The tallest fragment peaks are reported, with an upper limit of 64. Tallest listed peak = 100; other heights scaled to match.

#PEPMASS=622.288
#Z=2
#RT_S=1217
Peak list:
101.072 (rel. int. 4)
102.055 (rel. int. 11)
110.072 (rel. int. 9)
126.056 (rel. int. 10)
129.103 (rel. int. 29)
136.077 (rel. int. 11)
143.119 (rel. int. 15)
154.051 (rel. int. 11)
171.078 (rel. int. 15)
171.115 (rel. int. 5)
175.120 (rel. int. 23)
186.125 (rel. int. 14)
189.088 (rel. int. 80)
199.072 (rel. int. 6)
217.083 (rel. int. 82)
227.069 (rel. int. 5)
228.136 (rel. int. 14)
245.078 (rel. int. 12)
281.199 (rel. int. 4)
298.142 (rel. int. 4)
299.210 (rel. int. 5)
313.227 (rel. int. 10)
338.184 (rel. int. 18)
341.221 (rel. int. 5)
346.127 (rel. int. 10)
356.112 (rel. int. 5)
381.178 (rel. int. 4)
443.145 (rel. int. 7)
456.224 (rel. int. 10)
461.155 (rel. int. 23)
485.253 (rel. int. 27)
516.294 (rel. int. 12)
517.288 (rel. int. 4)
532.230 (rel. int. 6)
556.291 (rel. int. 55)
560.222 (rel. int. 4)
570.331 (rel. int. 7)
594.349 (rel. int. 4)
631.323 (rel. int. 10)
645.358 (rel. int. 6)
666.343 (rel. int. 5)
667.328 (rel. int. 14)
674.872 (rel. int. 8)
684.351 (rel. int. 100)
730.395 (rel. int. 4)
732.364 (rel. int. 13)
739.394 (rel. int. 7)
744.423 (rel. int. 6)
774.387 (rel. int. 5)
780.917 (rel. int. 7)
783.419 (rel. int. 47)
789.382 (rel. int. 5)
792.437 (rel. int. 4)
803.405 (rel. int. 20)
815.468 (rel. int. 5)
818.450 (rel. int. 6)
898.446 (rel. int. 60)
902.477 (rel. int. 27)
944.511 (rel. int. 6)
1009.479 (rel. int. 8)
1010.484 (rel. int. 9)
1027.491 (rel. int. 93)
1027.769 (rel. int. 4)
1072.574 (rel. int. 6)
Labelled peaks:
- 175.120: y(1) +R
- 338.184: y(2) +Y
- 485.253: y(3) +F
- 556.291: y(4) +A
- 684.351: y(5) +Q
- 783.419: y(6) +V
- 898.446: y(7) +D
- 1027.491: y(8) +E
- 217.083: b(2) +SE
- 346.127: b(3) +E
- 461.155: b(4) +D
- 560.222: b(5) +V
- 667.328: y(5)-NH3
- 1009.479: y(8)-H2O
- 199.072: b(2)-H2O
- 443.145: b(4)-H2O
- 189.088: a(2)
- 532.230: a(5)
- 227.069: int ED-H2O
- 228.136: int VQ
- 245.078: int ED
- 101.072: Q immonium
- 102.055: E immonium
- 136.077: Y immonium
- 1010.484: y(8)-H2O M+1
Peptide candidates:
#1 SEEDVQAFYR 0.99
PTMs: none
Protein: ATPase associated with various cellular activities AAA 5 (DEACI_0222, A0A8S0X701)
Protein's organism: Acididesulfobacillus acetoxydans
Precursor neutral mass: 1242.561 Da
Likely co-fragmented peptide: GKIEAVGGKVEVG, charge 2, m/z 621.86; its peaks: b(2) 186.125, b(3) 299.210, y(7) 645.358, y(9) 815.468, y(10) 944.511

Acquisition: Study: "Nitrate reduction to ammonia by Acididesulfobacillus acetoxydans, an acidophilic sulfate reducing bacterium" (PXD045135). Organism of origin: Acididesulfobacillus acetoxydans. Sample details: strain: DSM 29876; material: cells; medium: anoxic basal medium with glycerol and yeast extract; time: mid-exponential phase; treatment: nitrate as electron acceptor (20 mM nitrate). Protease: trypsin. For these measurements the instrument was Orbitrap Exploris 480 and fragmentation was done by HCD.